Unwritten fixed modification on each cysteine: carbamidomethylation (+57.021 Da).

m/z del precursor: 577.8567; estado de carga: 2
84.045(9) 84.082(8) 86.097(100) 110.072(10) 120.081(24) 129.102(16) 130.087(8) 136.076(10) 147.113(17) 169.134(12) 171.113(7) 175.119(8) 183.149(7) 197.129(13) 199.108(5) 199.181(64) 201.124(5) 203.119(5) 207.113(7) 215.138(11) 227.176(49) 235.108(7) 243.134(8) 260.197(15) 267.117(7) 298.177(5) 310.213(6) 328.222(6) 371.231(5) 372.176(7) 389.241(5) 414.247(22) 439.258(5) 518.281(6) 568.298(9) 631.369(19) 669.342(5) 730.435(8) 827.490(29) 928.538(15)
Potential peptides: {"ILTPVLEELK": "99%"}
Explained intensity: 84% | Cleavages seen: 8 of 9 | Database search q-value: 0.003 | Taxon: Caenorhabditis elegans | Neutral mass: 1153.699 Da | Order taken from the database: none
Explained peaks: immonium E-H2O (84.05); immonium K-NH3 (84.08); immonium L/I (86.10); y1-H2O (129.10); y1-NH3 (130.09); y1 (147.11); PV-CO internal (169.13); TP-CO internal (171.11); PV internal (197.13); TP internal (199.11); a2 (199.18); LT internal (215.14); b2 (227.18); LE internal (243.13); y2 (260.20); TPV internal (298.18); b3-H2O (310.21); b3 (328.22); y3-H2O (371.23); LEE internal (372.18); y3 (389.24); y7++ (414.25); PVLE internal (439.26); y4 (518.28); PVLEE internal (568.30); y5 (631.37); y6 (730.44); y7 (827.49); y8 (928.54)

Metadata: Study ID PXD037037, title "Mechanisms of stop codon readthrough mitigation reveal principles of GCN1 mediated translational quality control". The study's record names Caenorhabditis elegans and Homo sapiens. The peptides come from proteins digested with trypsin. Recorded with HCD fragmentation (instrument: Q Exactive HF).